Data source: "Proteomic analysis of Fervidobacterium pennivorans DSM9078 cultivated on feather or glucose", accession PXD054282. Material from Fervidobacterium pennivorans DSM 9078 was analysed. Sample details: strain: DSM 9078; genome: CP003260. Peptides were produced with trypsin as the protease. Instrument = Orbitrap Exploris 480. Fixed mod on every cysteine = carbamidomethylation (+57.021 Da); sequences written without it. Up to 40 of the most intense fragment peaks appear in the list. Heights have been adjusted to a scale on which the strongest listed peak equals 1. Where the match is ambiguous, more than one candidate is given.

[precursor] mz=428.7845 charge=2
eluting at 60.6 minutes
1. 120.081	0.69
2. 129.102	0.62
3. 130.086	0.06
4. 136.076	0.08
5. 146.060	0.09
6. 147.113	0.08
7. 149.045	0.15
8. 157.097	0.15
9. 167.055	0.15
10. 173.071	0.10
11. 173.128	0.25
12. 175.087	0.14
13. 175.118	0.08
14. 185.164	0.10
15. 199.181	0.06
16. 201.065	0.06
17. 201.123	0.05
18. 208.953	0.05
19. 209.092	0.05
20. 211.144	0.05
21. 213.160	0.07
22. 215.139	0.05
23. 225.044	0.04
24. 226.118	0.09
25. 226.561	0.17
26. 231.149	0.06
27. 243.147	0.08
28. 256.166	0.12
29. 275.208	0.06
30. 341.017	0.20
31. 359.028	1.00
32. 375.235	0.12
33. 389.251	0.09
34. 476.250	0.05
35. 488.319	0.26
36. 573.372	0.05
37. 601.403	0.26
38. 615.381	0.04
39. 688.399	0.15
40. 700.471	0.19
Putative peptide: GVVLLISR, 99%
PTMs: none
Molecular formula: C39H73N11O10
Explained intensity: 29%
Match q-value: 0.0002
Protein match: Alanine--tRNA ligase (alaS, H9U9P0)
Organism: Fervidobacterium pennivorans
Precursor neutral mass: 855.554 Da
Marked peaks: a(2) = 129.10, b(2) = 157.10, y(1) = 175.12, b(3) = 256.17, y(3) = 375.24, y(4) = 488.32, y(5) = 601.40, y(6) = 700.47